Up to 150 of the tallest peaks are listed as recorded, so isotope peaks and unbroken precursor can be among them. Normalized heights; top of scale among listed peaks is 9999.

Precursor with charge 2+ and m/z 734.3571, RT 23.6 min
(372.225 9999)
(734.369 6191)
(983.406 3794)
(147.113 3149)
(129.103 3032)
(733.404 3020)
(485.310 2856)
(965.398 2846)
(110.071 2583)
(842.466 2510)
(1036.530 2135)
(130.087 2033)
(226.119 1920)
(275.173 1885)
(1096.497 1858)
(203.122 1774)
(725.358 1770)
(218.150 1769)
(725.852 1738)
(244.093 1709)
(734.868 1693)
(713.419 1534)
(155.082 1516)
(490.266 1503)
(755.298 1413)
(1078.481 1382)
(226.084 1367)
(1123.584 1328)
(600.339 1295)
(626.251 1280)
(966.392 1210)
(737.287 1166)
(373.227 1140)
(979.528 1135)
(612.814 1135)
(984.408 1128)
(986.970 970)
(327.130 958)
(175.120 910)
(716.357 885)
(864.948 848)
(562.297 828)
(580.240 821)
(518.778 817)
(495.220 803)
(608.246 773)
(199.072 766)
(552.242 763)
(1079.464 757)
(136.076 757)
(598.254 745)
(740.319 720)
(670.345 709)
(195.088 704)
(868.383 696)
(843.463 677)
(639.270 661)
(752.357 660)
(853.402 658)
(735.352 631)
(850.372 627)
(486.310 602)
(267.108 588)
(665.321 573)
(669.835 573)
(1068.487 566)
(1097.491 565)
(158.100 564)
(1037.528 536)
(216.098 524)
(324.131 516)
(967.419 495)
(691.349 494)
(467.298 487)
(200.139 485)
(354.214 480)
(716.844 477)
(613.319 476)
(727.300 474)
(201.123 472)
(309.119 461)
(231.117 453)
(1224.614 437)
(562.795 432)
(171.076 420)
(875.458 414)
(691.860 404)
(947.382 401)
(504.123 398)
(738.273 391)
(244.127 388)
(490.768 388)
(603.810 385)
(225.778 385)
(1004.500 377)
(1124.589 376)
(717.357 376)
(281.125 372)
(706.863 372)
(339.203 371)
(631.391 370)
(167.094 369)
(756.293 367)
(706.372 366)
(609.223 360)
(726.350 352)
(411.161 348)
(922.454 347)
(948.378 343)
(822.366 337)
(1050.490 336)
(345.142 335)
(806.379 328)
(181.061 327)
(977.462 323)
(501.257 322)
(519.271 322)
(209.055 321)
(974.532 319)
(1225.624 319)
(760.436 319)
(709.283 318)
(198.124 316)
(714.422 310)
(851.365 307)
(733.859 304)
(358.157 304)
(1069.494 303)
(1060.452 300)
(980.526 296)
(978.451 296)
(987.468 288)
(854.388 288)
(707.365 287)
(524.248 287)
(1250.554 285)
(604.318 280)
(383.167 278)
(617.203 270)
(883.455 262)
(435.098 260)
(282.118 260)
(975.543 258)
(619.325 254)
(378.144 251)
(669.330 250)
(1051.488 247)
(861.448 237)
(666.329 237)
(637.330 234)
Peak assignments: 147.11 (y1), 218.15 (y2), 275.17 (y3), 372.23 (y4), 485.31 (y5), 600.34 (y6), 713.42 (y7), 842.47 (y8), 979.53 (y9), 490.27 (y9²⁺), 1036.53 (y10), 518.78 (y10²⁺), 1123.58 (y11), 562.30 (y11²⁺), 1224.61 (y12), 612.81 (y12²⁺), 669.84 (y13²⁺), 244.09 (b2), 345.14 (b3), 626.25 (b6), 755.30 (b7), 868.38 (b8), 983.41 (b9), 1096.50 (b10), 1250.55 (b12), 129.10 (y1-H2O), 130.09 (y1-NH3), 200.14 (y2-H2O), 201.12 (y2-NH3), 354.21 (y4-H2O), 603.81 (y12-H2O²⁺), 226.08 (b2-H2O), 327.13 (b3-H2O), 608.25 (b6-H2O), 609.22 (b6-NH3), 737.29 (b7-H2O), 738.27 (b7-NH3), 850.37 (b8-H2O), 965.40 (b9-H2O), 1078.48 (b10-H2O), 1079.46 (b10-NH3), 216.10 (a2), 727.30 (a7), 725.36 (precursor-H2O²⁺), 155.08 (internal-PG), 167.09 (internal-GH-CO), 195.09 (internal-GH), 226.12 (internal-PGA), 267.11 (internal-HE), 324.13 (internal-GHE), 339.20 (internal-LPGA), 383.17 (internal-TSGH), 411.16 (internal-SGHE), 495.22 (internal-HEID), 110.07 (Imm-H), 373.23 (y4+i), 486.31 (y5+i), 490.77 (y9²⁺+i), 562.80 (y11²⁺+i), 613.32 (y12²⁺+i), 714.42 (y7+i), 843.46 (y8+i), 980.53 (y9+i), 984.41 (b9+i), 1037.53 (y10+i), 1097.49 (b10+i), 1124.59 (y11+i), 1225.62 (y12+i)
Candidate peptides:
1. ENTSGHEIDLPGAK	0.99
Chemical formula: C61H98N18O24 | Cleavages seen: 13 of 13 | Neutral mass: 1466.700 Da

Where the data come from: Origin (species): Triticum aestivum. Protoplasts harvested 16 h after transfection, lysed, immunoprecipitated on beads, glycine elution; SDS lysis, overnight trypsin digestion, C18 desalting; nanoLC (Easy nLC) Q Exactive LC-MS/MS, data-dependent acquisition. Sample conditions: material: protoplasts; genotype: transient expression of TaSGT1-GFP; treatment: bait TaSGT1-GFP; time: 16 h after transfection; extract: immunoprecipitation eluate. Digestion: trypsin. Fragmentation type: HCD.